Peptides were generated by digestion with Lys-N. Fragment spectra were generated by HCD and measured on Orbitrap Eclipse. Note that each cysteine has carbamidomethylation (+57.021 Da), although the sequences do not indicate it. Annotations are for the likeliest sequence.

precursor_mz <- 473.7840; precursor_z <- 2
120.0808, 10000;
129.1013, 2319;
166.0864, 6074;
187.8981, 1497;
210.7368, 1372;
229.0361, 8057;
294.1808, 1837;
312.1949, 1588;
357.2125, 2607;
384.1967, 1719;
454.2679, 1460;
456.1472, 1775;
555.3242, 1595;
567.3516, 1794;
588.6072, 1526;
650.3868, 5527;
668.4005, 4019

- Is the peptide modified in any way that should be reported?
  No.

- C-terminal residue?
  F, phenylalanine.

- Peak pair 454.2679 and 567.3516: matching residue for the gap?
  Taking the difference yields 113.0837, in agreement with leucine or isoleucine (L/I), residue mass 113.0841.

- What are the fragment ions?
  y1 +F = 166.0864; b3 +KDL = 357.2125; b4 +P = 454.2679; b5 +L = 567.3516; b6 +T = 668.4005; b6-18 = 650.3868; int(PLT-18) = 294.1808; int(PLT) = 312.1949; immonium F = 120.0808

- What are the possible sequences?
  KDLPLTLF
Assignment confidence: 0.98
Alternatives: -